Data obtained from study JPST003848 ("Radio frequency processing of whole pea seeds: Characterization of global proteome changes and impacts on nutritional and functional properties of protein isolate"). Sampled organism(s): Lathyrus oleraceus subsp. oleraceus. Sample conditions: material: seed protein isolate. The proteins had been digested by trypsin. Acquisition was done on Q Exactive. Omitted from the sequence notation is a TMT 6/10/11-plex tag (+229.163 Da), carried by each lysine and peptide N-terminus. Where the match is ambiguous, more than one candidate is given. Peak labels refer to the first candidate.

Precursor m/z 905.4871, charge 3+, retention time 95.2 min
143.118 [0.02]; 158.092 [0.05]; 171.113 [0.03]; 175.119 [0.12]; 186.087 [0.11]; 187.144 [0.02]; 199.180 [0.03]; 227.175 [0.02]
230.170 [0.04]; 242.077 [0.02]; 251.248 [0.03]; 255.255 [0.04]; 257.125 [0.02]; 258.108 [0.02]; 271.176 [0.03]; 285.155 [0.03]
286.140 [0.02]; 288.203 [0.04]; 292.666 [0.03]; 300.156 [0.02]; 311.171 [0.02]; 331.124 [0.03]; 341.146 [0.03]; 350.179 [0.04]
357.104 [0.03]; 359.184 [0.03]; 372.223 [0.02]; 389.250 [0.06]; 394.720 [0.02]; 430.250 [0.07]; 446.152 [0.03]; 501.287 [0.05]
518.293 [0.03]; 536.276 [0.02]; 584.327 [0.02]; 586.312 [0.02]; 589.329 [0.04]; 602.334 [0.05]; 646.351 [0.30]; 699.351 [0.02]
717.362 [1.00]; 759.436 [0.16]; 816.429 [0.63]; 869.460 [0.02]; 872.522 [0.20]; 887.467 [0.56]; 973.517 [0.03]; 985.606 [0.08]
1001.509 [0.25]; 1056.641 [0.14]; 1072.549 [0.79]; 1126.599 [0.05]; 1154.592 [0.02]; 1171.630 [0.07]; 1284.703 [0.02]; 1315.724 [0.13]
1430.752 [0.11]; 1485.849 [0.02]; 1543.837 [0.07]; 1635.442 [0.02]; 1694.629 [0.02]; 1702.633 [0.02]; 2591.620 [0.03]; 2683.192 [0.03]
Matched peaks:
175.119 → y1
288.203 → y2
389.250 → y3
518.293 → y4
589.329 → y5
646.351 → y6
759.436 → y7
872.522 → y8
985.606 → y9
1056.641 → y10
1315.724 → y13
1430.752 → y14
1543.837 → y15
430.250 → b2
501.287 → b3
602.334 → b4
717.362 → b5
816.429 → b6
887.467 → b7
1001.509 → b8
1072.549 → b9
1284.703 → b11
158.092 → y1-NH3
271.176 → y2-NH3
372.223 → y3-NH3
584.327 → b4-H2O
699.351 → b5-H2O
869.460 → b7-H2O
1154.592 → b10-NH3
973.517 → a8
143.118 → internal-VA-CO
171.113 → internal-VA
186.087 → internal-AN
199.180 → internal-IL-CO
227.175 → internal-IL
257.125 → internal-ANA
258.108 → internal-GAE
285.155 → internal-VAN
286.140 → internal-DVA
300.156 → internal-DAI
331.124 → internal-GSDA
230.170 → whole tag
Assignment: AEATDVANAVLDGSDAILLGAETLR
P(correct): 0.99
Share of listed intensity explained: 90%
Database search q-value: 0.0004
Observed mass: 2713.439 Da
Order taken from the database: A1-E2, G13-D15